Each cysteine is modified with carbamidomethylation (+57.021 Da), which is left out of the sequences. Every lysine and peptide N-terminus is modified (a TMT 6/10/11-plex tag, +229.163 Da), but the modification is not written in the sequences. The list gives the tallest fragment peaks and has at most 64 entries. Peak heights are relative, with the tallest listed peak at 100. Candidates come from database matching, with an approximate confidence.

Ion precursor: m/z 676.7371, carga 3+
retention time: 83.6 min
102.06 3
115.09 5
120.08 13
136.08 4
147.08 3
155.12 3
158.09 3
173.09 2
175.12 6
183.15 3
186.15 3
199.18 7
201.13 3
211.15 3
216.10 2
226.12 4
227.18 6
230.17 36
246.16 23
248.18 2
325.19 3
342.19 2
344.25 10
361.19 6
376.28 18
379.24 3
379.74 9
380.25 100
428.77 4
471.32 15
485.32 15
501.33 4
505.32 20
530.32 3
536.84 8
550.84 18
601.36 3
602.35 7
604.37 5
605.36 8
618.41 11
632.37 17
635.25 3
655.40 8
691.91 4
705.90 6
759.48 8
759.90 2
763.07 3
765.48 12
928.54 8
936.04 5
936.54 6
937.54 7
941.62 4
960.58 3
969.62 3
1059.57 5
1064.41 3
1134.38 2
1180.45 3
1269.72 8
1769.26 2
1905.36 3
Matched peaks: y1 +K (376.28), y2 +E (505.32), y3 +I (618.41), y4 +F (765.48), y5 +Y (928.54), y8 +PLM (1269.72), b3 +GKD (759.48), b3 2+ (380.25), b4 2+ +P (428.77), b5 +L (969.62), b5 2+ (485.32), b6 2+ +M (550.84), b7 2+ +Y (632.37), b8 2+ +F (705.90), int(PL-CO) (183.15), int(PL) (211.15), int(PLM) (342.19), immonium E (102.06), immonium F (120.08), immonium Y (136.08), whole tag (230.17)
Possible sequences:
* GKDPLMYFIEK [0.99]
PTMs: only the fixed ones
Precursor mass error: +7.9 ppm
Bond coverage: 8 of 10
From protein: Myomesin 2 (Myom2, Q14BI5)
Location: 538-548

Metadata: Recorded for this sample: organism: Mus musculus; material: skin; treatment: vehicle (propylene glycol, ethanol, water); time: 1 week; fraction: 4. The enzyme used for digestion was trypsin. The spectra come from Q Exactive, and fragmentation was by HCD.